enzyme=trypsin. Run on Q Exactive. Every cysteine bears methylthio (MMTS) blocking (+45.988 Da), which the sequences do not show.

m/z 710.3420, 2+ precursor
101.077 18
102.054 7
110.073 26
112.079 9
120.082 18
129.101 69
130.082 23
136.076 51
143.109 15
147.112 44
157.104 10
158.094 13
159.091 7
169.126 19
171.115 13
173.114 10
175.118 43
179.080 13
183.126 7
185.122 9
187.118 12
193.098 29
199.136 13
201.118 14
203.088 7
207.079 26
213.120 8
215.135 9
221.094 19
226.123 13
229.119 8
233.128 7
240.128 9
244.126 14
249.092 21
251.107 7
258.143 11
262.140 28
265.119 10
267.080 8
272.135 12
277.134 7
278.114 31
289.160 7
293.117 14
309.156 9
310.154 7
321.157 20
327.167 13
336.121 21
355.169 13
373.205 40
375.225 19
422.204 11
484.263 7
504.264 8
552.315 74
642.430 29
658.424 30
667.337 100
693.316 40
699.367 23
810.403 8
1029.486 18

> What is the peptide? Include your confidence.
GYGLSDQPTQPEK 0.99

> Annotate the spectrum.
102.05 = imm. E, 129.10 = y1-H2O, 136.08 = imm. Y, 147.11 = y1, 193.10 = a2, 221.09 = b2, 258.14 = y2-H2O, 278.11 = b3, 309.16 = internal QPT-H2O, 327.17 = internal QPT, 373.21 = y3, 699.37 = y6, 810.40 = y7-NH3, 1029.49 = y9

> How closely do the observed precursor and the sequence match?
Calculation gives m/z 710.3412, hence an error of +1.2 ppm.

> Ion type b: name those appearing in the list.
b2 and b3.

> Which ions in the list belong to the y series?
y1, y3, y6 and y9.

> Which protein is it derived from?
AB hydrolase-1 domain-containing protein (KY290_014583, A0ABQ7VQ23), residues 63 to 75; the same sequence is also encoded elsewhere (other genes: 4).